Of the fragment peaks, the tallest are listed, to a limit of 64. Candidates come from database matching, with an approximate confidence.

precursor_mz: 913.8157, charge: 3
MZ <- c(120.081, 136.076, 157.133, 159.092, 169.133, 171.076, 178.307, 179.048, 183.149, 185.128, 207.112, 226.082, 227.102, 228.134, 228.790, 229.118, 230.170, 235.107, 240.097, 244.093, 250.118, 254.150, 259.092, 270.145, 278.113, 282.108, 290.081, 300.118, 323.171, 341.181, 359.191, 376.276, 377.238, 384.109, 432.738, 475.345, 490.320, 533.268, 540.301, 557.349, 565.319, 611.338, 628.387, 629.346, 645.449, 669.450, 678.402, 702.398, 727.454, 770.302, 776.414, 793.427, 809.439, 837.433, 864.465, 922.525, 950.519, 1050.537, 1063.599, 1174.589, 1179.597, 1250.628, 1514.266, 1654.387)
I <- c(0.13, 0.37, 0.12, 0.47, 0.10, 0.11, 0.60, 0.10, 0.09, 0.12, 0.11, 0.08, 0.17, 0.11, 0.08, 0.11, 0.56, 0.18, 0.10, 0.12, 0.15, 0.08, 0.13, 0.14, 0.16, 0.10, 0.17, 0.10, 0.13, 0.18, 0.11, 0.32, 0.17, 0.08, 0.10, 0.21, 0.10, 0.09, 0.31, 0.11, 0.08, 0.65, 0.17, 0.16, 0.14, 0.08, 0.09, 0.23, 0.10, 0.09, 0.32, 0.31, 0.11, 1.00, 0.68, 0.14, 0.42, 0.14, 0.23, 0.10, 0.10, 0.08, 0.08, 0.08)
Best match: (tmt)-STFLDAWEAMEELVDQGLVK(tmt)
Assignment confidence: 99%
PTMs: a TMT 6/10/11-plex tag on the N-terminus and a TMT 6/10/11-plex tag on K20
Elemental formula: C118[13C]8H197N25[15N]2O38S
Mass error: +0.4 ppm
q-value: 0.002
Order taken from the database: S1-F3, M10-Q16, G17-L18
Annotation:
  120.081 F immonium
  159.092 W immonium
  230.170 cleaved tag
  376.276 y(1)
  475.345 y(2)
  565.319 b(3)
  645.449 y(4)
  678.402 b(4)
  793.427 b(5)
  864.465 b(6)
  1050.537 b(7)
  1179.597 b(8)
  1250.628 b(9)

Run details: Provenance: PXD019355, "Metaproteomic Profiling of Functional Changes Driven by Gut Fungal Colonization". Sampled organism(s): Mus musculus. Jejunal tissue lysed by bead-beating, trypsin digested, TMT 6-plex labelled, C18 nanoLC 120 min gradient, Orbitrap Fusion Lumos with MS2 and MS3 (SPS) acquisition. Experimental condition: material: jejunal tissue. Cleavage enzyme: trypsin. Fragmentation by HCD; spectra measured on Orbitrap Fusion Lumos.